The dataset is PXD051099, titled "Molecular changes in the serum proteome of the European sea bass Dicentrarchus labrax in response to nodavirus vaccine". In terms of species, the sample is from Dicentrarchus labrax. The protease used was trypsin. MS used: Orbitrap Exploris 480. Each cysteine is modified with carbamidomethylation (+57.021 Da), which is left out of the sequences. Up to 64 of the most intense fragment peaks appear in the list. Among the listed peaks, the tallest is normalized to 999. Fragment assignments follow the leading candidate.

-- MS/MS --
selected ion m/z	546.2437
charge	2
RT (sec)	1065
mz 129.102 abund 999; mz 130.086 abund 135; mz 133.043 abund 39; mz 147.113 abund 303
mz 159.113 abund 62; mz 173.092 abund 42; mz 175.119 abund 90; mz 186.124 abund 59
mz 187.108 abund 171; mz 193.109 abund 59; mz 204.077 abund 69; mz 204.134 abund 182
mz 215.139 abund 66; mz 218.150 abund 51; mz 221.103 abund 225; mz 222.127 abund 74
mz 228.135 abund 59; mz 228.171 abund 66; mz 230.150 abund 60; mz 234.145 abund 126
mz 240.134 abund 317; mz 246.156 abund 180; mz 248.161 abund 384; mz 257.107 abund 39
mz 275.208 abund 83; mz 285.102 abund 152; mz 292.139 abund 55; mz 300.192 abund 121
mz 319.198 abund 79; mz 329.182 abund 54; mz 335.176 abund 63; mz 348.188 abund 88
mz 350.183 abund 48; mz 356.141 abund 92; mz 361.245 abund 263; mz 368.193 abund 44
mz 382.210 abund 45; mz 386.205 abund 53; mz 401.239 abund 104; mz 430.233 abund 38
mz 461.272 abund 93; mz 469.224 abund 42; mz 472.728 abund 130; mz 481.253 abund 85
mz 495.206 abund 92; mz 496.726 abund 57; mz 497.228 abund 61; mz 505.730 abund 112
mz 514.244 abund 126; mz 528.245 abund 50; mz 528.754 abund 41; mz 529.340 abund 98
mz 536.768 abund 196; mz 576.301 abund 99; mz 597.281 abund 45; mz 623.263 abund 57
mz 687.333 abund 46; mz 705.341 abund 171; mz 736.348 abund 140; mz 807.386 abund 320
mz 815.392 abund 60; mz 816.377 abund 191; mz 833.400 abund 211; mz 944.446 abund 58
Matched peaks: y1+ = 147.113 | y2+ = 204.134 | y3+ = 335.176 | y4+ = 495.206 | y5+ = 623.263 | y6+ = 736.348 | y7+ = 807.386 | y8+ = 944.446 | y8++ = 472.728 | b2+ = 285.102 | b3+ = 356.141 | b4+ = 469.224 | b5+ = 597.281 | y1-H2O+ = 129.102 | y1-NH3+ = 130.086 | y2-H2O+ = 186.124 | y2-NH3+ = 187.108 | b2-CH4SO+ = 221.103 | b3-CH4SO+ = 292.139 | a2+ = 257.107 | precursor-CH4SO++ = 514.244 | Imm-C(cam) = 133.043
Peptide call: M[Oxidation]HALQCMGK (very high)
Modified residues: oxidation on M1; Chemical formula: C43H74N14O13S3; Monoisotopic mass: 1090.4722 Da; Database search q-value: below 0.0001; Taxon: Dicentrarchus labrax; Order not shown by the fragments: none